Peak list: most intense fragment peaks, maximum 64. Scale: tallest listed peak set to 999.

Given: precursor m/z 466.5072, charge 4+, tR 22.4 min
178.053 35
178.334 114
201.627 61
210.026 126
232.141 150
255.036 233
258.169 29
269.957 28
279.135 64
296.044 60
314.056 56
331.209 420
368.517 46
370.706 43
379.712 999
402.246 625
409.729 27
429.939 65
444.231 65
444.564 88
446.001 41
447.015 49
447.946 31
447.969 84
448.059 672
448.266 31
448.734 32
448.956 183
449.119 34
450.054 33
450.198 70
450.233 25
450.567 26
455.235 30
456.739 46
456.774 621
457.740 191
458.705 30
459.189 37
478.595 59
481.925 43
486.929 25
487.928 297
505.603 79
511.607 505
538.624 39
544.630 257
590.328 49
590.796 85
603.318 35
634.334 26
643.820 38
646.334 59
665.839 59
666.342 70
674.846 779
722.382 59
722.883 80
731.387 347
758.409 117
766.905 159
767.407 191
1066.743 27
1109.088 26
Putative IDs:
1. AAKPELAHTLN(+0.98)GSGLAVGR 0.75
Matched peaks: 674.846 = b14++; 402.246 = y4; 511.607 = b16+++; 331.209 = y3; 731.387 = b15++; 487.928 = b15+++; 544.630 = b17+++; 767.407 = b16++ 13C; 766.905 = b16++; 232.141 = y2; 722.883 = b15-H2O++ 13C; 666.342 = b14-H2O++ 13C; 201.627 = y4++; 646.334 = b13++; 722.382 = b15-H2O++; 665.839 = b14-H2O++; 258.169 = y5++; 409.729 = b8++; 450.567 = b14+++ 13C; 450.233 = b14+++

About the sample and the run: The sample under study is from Staphylococcus aureus. Recorded for this sample: strain: USA300 JE2; material: cells; medium: tryptic soy agar with 100 mM MgCl2; time: 24 h growth; extract: streptavidin enrichment of probe-labelled proteins. The sample was digested using trypsin. Setup: LTQ Orbitrap, CID.